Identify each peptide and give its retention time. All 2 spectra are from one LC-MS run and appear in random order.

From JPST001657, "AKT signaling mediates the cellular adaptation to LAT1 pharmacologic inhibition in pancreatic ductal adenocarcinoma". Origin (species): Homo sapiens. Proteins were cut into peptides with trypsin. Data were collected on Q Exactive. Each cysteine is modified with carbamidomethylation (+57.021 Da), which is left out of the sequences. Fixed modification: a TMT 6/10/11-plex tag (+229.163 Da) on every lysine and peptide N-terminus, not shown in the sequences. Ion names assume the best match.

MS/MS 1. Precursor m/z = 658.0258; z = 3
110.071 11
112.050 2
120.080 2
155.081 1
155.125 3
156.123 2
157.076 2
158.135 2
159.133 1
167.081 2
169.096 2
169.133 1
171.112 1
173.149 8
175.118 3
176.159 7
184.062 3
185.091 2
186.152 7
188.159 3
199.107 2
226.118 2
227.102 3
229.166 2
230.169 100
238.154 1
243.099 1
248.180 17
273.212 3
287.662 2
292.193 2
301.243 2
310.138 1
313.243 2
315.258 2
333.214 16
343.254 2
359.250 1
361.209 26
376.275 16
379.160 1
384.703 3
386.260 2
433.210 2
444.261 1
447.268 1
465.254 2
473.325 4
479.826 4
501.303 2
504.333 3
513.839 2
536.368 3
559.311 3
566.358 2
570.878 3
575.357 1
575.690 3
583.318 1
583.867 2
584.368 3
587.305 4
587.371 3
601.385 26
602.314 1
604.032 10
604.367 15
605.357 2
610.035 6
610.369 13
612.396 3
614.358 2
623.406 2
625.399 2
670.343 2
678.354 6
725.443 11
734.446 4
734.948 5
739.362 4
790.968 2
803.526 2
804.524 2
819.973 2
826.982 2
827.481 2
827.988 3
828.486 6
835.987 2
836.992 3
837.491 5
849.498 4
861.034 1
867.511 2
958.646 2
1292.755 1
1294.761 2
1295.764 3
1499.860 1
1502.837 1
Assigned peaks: y(1) 376.275, y(2) 504.333, y(3) 601.385, y(4) 958.646, y(4)^2 479.826, y(5)^2 536.368, b(1) 361.209, b(3) 587.305, y(1)-17 359.250, y(6)-98^2 570.878, b(4)-64 670.343, a(1) 333.214, a(3) 559.311, intact tag 230.169
Best match: MPEM(ox)S(ph)IKPQK, 99%
RT (min): 54.3

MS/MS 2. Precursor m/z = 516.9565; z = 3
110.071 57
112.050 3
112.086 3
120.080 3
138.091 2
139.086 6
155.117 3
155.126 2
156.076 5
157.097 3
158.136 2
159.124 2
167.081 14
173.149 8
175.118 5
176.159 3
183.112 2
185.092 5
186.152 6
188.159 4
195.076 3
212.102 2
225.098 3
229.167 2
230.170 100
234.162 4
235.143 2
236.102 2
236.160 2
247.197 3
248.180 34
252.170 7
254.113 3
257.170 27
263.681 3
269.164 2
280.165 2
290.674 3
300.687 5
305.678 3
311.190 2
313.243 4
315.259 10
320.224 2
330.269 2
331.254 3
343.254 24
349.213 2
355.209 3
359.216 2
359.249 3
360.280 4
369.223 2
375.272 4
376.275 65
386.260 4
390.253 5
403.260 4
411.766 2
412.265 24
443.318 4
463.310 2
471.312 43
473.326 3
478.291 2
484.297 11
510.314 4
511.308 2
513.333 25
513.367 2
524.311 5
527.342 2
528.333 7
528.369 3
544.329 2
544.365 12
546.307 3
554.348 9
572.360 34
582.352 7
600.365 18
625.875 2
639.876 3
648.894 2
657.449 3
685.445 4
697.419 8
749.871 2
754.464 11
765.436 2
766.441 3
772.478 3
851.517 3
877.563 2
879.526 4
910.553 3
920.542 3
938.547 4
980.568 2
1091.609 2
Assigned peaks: y(1) 376.275, y(2) 513.333, y(2)^2 257.170, y(3) 600.365, y(3)^2 300.687, y(4) 697.419, y(4)^2 349.213, b(1) 343.254, b(2) 471.312, b(3) 572.360, b(4) 685.445, y(1)-17 359.249, y(3)-18 582.352, y(5)-98 766.441, y(6)-98 879.526, y(7)-98 980.568, b(3)-18 554.348, b(5)-98 754.464, b(6)-98 851.517, b(7)-98 938.547, a(1) 315.259, a(2) 443.318, a(3) 544.365, a(4) 657.449, p-98^3 484.297, PS-28 internal 157.097, PS-18 internal 167.081, PS internal 185.092, SH internal 225.098, Imm-H 110.071, intact tag 230.170
Best match: LQTLS(ph)PSHK, 99%
RT (min): 51.7